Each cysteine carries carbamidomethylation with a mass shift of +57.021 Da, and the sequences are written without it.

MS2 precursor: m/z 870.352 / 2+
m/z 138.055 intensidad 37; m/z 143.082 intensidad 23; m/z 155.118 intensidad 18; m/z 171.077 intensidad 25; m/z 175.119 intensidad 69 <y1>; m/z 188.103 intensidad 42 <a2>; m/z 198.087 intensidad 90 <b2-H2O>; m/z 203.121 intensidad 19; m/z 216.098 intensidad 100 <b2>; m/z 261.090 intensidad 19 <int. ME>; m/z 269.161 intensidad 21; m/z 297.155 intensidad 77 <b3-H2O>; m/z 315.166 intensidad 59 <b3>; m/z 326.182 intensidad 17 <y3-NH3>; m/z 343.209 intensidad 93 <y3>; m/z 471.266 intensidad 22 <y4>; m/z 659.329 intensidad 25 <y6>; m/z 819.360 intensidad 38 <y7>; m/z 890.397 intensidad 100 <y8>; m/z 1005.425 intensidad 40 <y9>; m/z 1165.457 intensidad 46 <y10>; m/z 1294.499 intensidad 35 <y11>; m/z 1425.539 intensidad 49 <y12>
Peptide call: NTVMECDACGMQPAR
Certainty: almost certain
Modifications: only the fixed ones
Formula: C66H110N22O25S4
Calculated monoisotopic mass: 1738.6895 Da
Share of listed intensity explained: 87%
Backbone bonds with an ion: 11 of 14
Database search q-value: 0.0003
Residues the ladder does not order: N1-T2, G10-M11, P13-A14

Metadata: Taxonomy: Equus caballus. Proteolysis: trypsin. Tandem mass spectra were obtained on Q Exactive.